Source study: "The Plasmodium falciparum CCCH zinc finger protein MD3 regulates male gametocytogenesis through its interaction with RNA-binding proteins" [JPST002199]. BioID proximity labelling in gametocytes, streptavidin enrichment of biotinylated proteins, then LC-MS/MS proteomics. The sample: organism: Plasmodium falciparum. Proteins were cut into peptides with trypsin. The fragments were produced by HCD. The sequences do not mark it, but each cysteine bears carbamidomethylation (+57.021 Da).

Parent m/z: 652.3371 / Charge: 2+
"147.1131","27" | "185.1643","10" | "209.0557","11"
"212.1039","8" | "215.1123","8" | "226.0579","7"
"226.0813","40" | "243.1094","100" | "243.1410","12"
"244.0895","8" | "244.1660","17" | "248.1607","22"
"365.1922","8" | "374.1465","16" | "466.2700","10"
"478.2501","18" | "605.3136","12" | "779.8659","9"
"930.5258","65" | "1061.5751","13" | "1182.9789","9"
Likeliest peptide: NQMPNKITETK (very strong, 99%)
Mods: none; Mass error: -0.4 ppm; Share of listed intensity explained: 73%; Backbone bonds with an ion: 5 of 10; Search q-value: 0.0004; Order not shown by the fragments: N1-Q2, P4-I7, T8-E9
Labelled peaks:
- y1, 147.11
- y2, 248.16
- y4, 478.25
- y8, 930.53
- y9, 1061.58
- b2, 243.11
- b3, 374.15
- b2-NH3, 226.08
- a2, 215.11
- int(PN), 212.10